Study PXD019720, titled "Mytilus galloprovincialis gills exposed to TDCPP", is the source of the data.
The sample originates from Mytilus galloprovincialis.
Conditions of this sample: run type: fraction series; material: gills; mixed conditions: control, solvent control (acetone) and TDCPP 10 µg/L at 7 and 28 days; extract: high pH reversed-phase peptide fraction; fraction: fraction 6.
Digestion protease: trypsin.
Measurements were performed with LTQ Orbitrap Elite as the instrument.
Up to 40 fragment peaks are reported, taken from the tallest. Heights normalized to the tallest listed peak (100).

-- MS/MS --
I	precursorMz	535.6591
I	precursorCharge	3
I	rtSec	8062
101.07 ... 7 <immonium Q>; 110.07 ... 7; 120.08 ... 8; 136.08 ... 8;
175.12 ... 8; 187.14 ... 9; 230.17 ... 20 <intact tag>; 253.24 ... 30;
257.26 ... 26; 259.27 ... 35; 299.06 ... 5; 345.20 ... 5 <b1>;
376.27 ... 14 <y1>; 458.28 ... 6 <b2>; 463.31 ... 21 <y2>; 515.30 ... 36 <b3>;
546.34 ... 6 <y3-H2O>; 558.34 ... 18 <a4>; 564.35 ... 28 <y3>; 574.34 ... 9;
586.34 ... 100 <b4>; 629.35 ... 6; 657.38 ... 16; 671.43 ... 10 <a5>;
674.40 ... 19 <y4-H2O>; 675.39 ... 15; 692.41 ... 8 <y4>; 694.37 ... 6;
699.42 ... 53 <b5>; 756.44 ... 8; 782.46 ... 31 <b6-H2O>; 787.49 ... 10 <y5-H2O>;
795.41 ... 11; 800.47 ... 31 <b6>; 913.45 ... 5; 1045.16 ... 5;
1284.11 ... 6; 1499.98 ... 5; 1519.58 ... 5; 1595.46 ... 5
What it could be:
1. (+229.16)-DLGALTLQTSK(+229.16)	near certain
Mods: a TMT 6/10/11-plex tag on the N-terminus and a TMT 6/10/11-plex tag on K11 | Theoretical neutral mass: 1603.9551 Da | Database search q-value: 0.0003 | From protein: Profilin (MGAL_10B041021, A0A8B6FT25) | Position in protein: 96-106 | Protein's organism: Mytilus galloprovincialis | Order not shown by the fragments: none